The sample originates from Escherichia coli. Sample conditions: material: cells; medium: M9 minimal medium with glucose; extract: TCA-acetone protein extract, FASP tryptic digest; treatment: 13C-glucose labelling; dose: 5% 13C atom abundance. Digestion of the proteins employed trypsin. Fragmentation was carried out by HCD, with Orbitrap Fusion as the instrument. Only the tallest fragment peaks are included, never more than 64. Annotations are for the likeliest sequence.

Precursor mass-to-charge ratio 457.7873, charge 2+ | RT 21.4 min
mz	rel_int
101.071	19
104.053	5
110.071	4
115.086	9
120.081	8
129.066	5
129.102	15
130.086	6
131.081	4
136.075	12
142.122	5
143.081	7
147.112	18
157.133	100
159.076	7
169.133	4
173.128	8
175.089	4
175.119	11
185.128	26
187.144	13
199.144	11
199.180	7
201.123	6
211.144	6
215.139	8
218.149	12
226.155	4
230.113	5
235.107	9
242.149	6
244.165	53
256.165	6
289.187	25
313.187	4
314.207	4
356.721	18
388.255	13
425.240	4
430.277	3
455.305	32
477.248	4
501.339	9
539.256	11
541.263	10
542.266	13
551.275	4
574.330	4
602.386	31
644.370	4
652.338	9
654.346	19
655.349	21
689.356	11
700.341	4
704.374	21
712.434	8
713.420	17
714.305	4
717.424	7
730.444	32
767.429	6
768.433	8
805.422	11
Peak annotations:
- 147.112: y1
- 218.149: y2
- 289.187: y3
- 388.255: y4
- 501.339: y5
- 602.386: y6
- 730.444: y7
- 185.128: b2
- 313.187: b3
- 129.102: y1-H2O
- 130.086: y1-NH3
- 201.123: y2-NH3
- 712.434: y7-H2O
- 713.420: y7-NH3
- 356.721: y7-H2O(2+)
- 157.133: a2
- 115.086: int AA-CO
- 143.081: int AA
- 187.144: int TL-CO
- 215.139: int TL
- 230.113: int QT
- 242.149: int LQ
- 314.207: int TLV
- 101.071: imm(Q)
Assignment: ALQTLVAAK (0.99)
Modifications: none; Molecular formula: C41H75N11O12; Monoisotopic mass: 913.5597 Da; Matched intensity: 52%; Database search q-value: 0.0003; Measured neutral mass: 913.560 Da